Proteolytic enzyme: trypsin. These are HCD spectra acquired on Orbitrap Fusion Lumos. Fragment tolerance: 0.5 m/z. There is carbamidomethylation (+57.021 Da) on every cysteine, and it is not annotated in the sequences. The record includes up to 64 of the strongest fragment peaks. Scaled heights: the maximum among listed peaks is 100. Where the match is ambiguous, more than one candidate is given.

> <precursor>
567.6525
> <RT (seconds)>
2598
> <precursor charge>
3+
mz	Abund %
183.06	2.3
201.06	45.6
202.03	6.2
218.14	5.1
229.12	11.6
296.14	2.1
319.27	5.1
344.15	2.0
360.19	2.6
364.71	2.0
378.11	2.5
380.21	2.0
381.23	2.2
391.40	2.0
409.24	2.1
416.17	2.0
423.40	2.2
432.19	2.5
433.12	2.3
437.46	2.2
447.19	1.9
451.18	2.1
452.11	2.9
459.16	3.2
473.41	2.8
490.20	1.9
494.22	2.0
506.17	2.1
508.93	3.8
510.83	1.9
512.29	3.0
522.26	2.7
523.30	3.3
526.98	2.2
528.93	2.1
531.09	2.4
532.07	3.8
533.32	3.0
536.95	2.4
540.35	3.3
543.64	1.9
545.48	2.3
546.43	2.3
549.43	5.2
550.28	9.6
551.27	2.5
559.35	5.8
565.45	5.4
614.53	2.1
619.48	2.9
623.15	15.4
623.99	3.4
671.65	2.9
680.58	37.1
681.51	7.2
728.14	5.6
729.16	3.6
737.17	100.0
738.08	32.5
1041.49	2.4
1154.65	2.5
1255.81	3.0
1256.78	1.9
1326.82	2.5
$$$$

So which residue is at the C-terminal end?
It is lysine (K).

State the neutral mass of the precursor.
1699.936 Da, i.e. (m/z − 1.00728) × 3.

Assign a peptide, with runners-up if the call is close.
DILDDLVRVETLTAK
Certainty: 99%

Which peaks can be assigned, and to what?
201.06 is a2 | 218.14 is y2 | 229.12 is b2 | 319.27 is y3 | 381.23 is y7++ | 432.19 is y4 | 508.93 is y9++ | 533.32 is y5 | 565.45 is y10++ | 623.15 is y11++ | 680.58 is y12++ | 737.17 is y13++